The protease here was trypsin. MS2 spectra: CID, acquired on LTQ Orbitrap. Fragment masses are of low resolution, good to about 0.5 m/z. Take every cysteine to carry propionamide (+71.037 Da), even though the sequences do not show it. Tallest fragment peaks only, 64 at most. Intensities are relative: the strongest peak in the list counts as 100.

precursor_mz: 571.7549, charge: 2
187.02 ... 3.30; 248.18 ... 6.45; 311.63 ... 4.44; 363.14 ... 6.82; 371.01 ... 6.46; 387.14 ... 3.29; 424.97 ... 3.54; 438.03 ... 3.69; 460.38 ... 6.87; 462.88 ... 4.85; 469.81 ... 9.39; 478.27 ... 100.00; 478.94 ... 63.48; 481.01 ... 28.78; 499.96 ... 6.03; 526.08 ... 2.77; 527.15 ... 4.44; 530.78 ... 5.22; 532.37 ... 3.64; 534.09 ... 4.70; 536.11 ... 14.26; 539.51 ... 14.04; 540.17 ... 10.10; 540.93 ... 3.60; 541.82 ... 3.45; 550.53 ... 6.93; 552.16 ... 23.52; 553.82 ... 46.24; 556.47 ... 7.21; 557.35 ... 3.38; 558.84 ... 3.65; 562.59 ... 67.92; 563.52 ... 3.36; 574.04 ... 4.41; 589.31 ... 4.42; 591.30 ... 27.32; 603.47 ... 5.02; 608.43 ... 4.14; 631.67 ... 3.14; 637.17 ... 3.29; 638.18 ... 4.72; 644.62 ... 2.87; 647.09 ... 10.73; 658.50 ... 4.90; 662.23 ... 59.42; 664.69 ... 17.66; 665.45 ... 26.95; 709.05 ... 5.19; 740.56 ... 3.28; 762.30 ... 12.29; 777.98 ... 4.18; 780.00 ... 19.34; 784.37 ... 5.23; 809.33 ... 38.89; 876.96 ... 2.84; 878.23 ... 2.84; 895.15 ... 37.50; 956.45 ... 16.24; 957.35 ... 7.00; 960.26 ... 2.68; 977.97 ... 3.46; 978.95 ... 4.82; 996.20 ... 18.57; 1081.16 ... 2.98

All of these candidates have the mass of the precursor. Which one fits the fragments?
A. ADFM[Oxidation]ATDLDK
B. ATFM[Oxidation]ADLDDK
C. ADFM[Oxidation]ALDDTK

C
Number of matched b and y ions: 10 for A, 2 for B and 16 for C.

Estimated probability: 99%
Peak assignments:
| m/z | ion |
|---|---|
| 187.02 | b2 |
| 248.18 | y2 |
| 363.14 | y3 |
| 469.81 | y8-18^2+ |
| 478.27 | y4 |
| 478.94 | y8^2+ |
| 481.01 | b4 |
| 534.09 | b5-18 |
| 536.11 | y9^2+ |
| 552.16 | b5 |
| 562.59 | precursor-18^2+ |
| 591.30 | y5 |
| 647.09 | b6-18 |
| 662.23 | y6 |
| 665.45 | b6 |
| 762.30 | b7-18 |
| 809.33 | y7 |
| 895.15 | b8 |
| 956.45 | y8 |
| 957.35 | y8 M+1 |
| 996.20 | b9 |